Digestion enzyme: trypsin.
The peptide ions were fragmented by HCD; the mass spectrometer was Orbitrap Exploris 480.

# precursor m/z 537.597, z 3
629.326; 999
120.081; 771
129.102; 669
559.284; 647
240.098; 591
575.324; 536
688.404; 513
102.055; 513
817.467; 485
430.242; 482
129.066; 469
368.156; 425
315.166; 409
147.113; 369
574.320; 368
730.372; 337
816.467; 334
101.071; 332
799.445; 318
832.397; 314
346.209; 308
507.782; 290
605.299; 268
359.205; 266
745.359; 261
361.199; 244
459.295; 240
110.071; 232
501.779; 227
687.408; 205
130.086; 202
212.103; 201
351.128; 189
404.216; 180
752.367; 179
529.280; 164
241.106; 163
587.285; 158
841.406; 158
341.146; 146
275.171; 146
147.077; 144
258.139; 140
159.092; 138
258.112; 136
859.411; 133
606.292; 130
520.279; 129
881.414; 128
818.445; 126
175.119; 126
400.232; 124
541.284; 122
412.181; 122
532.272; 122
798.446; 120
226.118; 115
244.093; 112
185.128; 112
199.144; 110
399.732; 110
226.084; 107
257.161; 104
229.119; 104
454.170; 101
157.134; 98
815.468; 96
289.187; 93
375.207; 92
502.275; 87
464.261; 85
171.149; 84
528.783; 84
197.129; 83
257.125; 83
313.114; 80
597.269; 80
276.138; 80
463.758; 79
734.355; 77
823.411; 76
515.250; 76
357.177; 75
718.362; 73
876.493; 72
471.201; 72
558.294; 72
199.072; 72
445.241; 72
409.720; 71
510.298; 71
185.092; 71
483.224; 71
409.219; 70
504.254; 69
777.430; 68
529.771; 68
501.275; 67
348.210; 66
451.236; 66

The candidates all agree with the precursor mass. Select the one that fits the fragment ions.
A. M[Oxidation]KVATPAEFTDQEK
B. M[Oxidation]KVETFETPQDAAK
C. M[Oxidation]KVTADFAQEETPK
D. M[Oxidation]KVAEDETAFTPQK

The answer is B, M[Oxidation]KVETFETPQDAAK.

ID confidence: 99%
Marked peaks:
147.113 → y1 +K
289.187 → y3 +AA
404.216 → y4 +D
532.272 → y5 +Q
629.326 → y6 +P
315.166 → y6++
730.372 → y7 +T
859.411 → y8 +E
276.138 → b2 +M[Oxidation]K
375.207 → b3 +V
504.254 → b4 +E
605.299 → b5 +T
752.367 → b6 +F
881.414 → b7 +E
129.102 → y1-H2O
130.086 → y1-NH3
515.250 → y5-NH3
357.177 → y7-NH3++
841.406 → y8-H2O
587.285 → b5-H2O
734.355 → b6-H2O
483.224 → b8-NH3++
341.146 → PQD internal
412.181 → PQDA internal
101.071 → immonium Q
102.055 → immonium E
120.081 → immonium F